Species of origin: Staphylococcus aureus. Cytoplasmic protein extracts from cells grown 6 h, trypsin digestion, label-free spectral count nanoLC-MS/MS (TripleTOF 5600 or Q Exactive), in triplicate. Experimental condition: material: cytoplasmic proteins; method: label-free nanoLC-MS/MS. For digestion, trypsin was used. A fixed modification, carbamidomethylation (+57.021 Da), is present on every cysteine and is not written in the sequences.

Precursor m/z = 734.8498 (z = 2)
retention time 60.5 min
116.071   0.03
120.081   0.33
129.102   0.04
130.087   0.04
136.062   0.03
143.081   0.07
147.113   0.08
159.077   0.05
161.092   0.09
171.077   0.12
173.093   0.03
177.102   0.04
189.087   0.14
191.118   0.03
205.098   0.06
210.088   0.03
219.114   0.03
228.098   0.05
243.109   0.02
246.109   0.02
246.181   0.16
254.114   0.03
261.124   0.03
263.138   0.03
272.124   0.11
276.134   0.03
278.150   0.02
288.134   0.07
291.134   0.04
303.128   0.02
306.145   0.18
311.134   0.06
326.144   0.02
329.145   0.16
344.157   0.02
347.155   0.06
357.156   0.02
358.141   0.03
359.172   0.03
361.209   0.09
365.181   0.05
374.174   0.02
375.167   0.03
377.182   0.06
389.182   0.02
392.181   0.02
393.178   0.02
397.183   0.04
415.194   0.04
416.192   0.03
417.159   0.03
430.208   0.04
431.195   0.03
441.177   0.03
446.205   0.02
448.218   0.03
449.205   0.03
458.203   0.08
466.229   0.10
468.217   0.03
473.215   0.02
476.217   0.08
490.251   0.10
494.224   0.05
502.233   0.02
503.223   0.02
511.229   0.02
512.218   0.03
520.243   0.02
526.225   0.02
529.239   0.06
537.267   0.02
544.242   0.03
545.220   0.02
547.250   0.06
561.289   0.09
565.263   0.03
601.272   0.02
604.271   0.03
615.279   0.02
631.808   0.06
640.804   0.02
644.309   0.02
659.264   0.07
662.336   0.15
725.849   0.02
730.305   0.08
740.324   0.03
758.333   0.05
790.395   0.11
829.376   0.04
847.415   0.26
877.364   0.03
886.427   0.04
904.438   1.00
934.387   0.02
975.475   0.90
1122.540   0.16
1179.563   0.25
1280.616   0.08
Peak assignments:
y10 904.438
y11 975.475
imm. F 120.081
y9 847.415
y13 1179.563
int. TGF 306.145
y12 1122.540
y2 246.181
b4-H2O 329.145
y6 662.336
b2 189.087
b2-H2O 171.077
y8 790.395
b3-H2O 272.124
a5 466.229
y4 490.251
y3 361.209
a2 161.092
y5 561.289
y14 1280.616
y1 147.113
b5-H2O 476.217
int. TGF-H2O 288.134
b6-H2O 547.250
b4 347.155
int. GF 205.098
int. TGFA 377.182
y14-H2O++ 631.808
b5 494.224
int. STG-H2O 228.098
int. TG 159.077
y1-NH3 130.087
int. GF-CO 177.102
y1-H2O 129.102
y10-H2O 886.427
int. GFA 276.134
b6 565.263
int. TAED 417.159
int. FA 219.114
int. AT 173.093
b7-H2O 604.271
int. FA-CO 191.118
precursor-H2O++ 725.849
int. STGF 393.178
int. STG 246.109
a6 537.267
int. AGGG 243.109
y14++ 640.804
Suggested sequence: TSTGFAGGGATAEDVK
Estimated confidence: 0.99
Molecular formula: C61H97N17O25
Explained intensity: 77%
Cleavages seen: 13 of 15
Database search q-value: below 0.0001
Stretches of unproven order: T1-S2, G9-A10